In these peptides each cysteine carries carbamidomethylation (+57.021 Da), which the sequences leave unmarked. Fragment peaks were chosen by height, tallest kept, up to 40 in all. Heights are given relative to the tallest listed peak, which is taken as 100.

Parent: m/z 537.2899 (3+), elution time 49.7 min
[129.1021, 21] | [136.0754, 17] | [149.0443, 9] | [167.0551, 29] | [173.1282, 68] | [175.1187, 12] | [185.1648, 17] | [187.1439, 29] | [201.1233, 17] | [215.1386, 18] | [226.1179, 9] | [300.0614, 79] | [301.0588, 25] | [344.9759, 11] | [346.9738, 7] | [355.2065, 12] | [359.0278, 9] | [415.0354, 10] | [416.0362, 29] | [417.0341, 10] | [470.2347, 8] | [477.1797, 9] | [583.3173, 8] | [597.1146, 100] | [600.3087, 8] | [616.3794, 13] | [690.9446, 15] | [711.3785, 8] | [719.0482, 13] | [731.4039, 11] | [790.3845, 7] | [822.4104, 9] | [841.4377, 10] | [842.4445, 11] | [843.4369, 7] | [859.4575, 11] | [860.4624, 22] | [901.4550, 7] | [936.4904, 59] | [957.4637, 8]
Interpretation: TVTLTGTPQQIDHAK
Estimated confidence: strong, 90%
PTMs: none | Formula: C69H116N20O24 | Calculated mass: 1608.8471 Da | Precursor mass error: +0.5 ppm | Bonds covered: 6 of 14 | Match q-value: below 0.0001 | Neutral mass: 1608.848 Da
Peak identities:
y1-H2O	129.10
a2	173.13
b2	201.12
y3	355.21
y4	470.23
y5	583.32
y6	711.38
y7-NH3	822.41
y8	936.49

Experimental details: In terms of species, the sample is from Schistosoma mansoni. Conditions of this sample: material: male posterior third (back end); time: adult, 45 days after mouse infection; sex: male. Proteolysis: trypsin.